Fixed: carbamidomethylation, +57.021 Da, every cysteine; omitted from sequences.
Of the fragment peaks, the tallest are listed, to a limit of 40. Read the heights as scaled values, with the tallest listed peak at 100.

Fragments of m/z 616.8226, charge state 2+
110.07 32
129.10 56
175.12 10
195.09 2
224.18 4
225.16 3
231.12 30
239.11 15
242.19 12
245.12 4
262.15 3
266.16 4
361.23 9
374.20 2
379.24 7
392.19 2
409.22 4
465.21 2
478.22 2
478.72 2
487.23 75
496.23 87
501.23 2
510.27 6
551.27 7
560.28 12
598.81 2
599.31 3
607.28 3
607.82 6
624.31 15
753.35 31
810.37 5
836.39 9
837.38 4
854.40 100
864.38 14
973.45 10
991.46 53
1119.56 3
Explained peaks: 110.07 imm H | 175.12 y1 | 224.18 b2-H2O | 225.16 b2-NH3 | 239.11 int. HT | 242.19 b2 | 245.12 y2-NH3 | 262.15 y2 | 266.16 int. KH | 361.23 b3-H2O | 379.24 b3 | 392.19 y3-NH3 | 409.22 y3 | 487.23 y8-H2O²⁺ | 496.23 y8²⁺ | 510.27 y4 | 551.27 y9-H2O²⁺ | 560.28 y9²⁺ | 607.28 y5-NH3 | 607.82 precursor-H2O²⁺ | 624.31 y5 | 753.35 y6 | 836.39 y7-H2O | 837.38 y7-NH3 | 854.40 y7 | 973.45 y8-H2O | 991.46 y8 | 1119.56 y9
Best candidate: LKHTENTFSR (0.99)
Modified residues: none; Formula: C53H85N17O17; Calculated monoisotopic mass: 1231.6309 Da; Mass error: -0.2 ppm; Explained intensity: 81%; Bonds covered: 9 of 9; Source protein: Caldesmon (CALD1, Q05682); Protein positions: 503-512; Residues the ladder does not order: none

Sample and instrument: Taxonomy: Homo sapiens. Sample conditions: clinical group: histologically normal; time: adult; material: urinary bladder; extract: SDS-PAGE gel protein fractionation; method: gel fractionation, LTQ Orbitrap Elite; fraction: 06. The sample was digested using trypsin. Fragmentation method: HCD.